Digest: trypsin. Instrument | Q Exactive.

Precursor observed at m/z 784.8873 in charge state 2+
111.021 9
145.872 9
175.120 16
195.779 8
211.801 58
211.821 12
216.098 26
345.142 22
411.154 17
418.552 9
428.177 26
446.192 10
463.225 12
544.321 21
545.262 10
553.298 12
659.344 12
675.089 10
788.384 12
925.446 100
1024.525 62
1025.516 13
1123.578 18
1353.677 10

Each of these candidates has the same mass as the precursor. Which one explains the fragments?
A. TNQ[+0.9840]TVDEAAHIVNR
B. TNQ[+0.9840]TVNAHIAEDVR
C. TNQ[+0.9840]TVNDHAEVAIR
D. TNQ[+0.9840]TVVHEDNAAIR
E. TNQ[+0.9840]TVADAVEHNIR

Choose D, TNQ[+0.9840]TVVHEDNAAIR.

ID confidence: 0.99
Fragment ions:
175.120 → y1
216.098 → b2
345.142 → b3
428.177 → b4-H2O
446.192 → b4
463.225 → y8^2+
544.321 → y5
545.262 → b5
553.298 → y10-H2O^2+
659.344 → y6
788.384 → y7
925.446 → y8
1024.525 → y9
1123.578 → y10
1353.677 → y12